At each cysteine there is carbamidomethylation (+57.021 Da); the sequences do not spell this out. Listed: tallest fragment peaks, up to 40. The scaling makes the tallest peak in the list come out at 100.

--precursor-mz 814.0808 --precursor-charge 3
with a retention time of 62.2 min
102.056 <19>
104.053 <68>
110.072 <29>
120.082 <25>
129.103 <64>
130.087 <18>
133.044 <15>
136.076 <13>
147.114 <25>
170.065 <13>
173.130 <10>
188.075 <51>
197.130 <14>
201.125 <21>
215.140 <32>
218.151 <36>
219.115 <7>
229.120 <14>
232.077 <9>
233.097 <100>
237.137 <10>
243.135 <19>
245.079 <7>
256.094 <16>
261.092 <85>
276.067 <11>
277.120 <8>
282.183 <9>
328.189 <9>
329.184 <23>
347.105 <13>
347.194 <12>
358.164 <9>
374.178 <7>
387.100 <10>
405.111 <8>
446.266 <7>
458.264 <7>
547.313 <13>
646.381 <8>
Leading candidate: MELEDCAFETLKDIVVTVEAK
Confidence in the match: probable
Not ruled out: none
PTMs: only the fixed ones
Chemical formula: C106H174N24O37S2
Calculated mass: 2439.1913 Da
Error: +12.0 ppm
Share of listed intensity explained: 83%
Backbone bonds with an ion: 8 of 20
Ions assigned: [(102.06, "immonium E"), (104.05, "immonium M"), (120.08, "immonium F"), (129.10, "y1-H2O"), (130.09, "y1-NH3"), (133.04, "immonium C(cam)"), (147.11, "y1"), (197.13, "int TL-H2O"), (201.13, "y2-NH3"), (215.14, "int TL"), (218.15, "y2"), (219.12, "int AF"), (229.12, "int DI"), (232.08, "int CA"), (233.10, "a2"), (243.14, "int EL"), (245.08, "int ED"), (261.09, "b2"), (276.07, "int DC"), (277.12, "int FE"), (328.19, "int DIV"), (329.18, "y3-H2O"), (347.11, "int DCA"), (347.19, "y3"), (358.16, "int LED"), (374.18, "b3"), (387.10, "int EDC-H2O"), (405.11, "int EDC"), (446.27, "y4"), (458.26, "int TLKD"), (547.31, "y5"), (646.38, "y6")]

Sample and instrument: Species listed for the study: Rattus norvegicus and Clonorchis sinensis. Experimental condition: time: adult stage. Proteins were cut into peptides with trypsin. Mass spectrometer: LTQ Orbitrap Elite.